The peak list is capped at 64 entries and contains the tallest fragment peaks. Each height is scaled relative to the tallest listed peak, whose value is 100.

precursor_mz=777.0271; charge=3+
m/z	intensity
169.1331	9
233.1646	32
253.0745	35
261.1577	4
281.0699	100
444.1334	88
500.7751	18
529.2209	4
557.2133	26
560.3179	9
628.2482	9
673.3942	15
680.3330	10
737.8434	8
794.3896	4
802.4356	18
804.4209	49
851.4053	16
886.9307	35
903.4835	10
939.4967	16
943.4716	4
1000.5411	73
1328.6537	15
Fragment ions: 560.3179 (y5), 673.3942 (y6), 802.4356 (y7), 939.4967 (y8), 680.3330 (y12++), 737.8434 (y13++), 794.3896 (y14++), 851.4053 (y15++), 886.9307 (y16++), 943.4716 (y17++), 281.0699 (b2), 444.1334 (b3), 557.2133 (b4), 628.2482 (b5), 253.0745 (a2), 529.2209 (a4)
Rank 1: C[Pyro-carbamidomethyl]HYLANIDGSEFHELSANLR - 0.75

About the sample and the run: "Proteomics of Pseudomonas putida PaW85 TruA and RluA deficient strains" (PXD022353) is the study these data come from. This one is from Pseudomonas putida KT2440. Cleaved with trypsin. Tandem mass spectra were obtained on LTQ Orbitrap XL.